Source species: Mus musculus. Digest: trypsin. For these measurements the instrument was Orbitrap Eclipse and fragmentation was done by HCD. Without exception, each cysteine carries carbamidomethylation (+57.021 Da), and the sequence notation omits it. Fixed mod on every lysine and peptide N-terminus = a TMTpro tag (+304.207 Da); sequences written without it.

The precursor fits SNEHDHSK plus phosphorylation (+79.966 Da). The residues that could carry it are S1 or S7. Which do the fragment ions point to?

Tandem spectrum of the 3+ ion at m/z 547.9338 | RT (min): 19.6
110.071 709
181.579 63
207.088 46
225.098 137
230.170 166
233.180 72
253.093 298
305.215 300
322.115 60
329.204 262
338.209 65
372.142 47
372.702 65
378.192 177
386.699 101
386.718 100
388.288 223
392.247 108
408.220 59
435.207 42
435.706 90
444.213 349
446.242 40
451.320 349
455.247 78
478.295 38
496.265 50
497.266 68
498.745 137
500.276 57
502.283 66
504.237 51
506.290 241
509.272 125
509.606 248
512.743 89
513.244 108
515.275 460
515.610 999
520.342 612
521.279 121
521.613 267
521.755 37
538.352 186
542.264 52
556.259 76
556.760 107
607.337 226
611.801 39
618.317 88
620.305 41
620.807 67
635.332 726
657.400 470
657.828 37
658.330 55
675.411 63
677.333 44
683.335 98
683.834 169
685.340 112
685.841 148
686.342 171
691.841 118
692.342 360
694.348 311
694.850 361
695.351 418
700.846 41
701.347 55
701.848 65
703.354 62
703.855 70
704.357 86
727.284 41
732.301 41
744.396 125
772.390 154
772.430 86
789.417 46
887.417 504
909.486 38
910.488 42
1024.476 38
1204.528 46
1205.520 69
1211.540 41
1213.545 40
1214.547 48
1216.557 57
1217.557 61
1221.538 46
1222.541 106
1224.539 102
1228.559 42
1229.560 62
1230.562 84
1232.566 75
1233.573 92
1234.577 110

Modification site S7, peptide SNEHDHS(+79.97)K. What is seen for b2 at 506.290, b3 at 635.332 and b5 at 887.417 fits S7 and does not fit S1.

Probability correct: 0.99
Peak assignments: 110.071 = immonium H, 225.098 = internal HD-CO, 253.093 = internal HD, 305.215 = tag ion, 329.204 = y3-H3PO4 2+, 378.192 = y3 2+, 386.699 = b4 2+, 386.718 = y4-H3PO4 2+, 392.247 = b1, 435.207 = b5-H2O 2+, 435.706 = y4 2+, 444.213 = b5 2+, 451.320 = y1, 455.247 = y5-H3PO4 2+, 478.295 = a2, 504.237 = y5 2+, 506.290 = b2, 512.743 = b6 2+, 513.244 = b6 2+ isotope, 515.275 = p-H3PO4 3+, 520.342 = y2-H3PO4, 542.264 = p-NH3 3+, 607.337 = a3, 618.317 = y2, 635.332 = b3, 657.400 = y3-H3PO4, 744.396 = a4, 772.390 = b4, 772.430 = y4-H3PO4, 887.417 = b5, 909.486 = y5-H3PO4, 910.488 = y5-H3PO4 isotope, 1024.476 = b6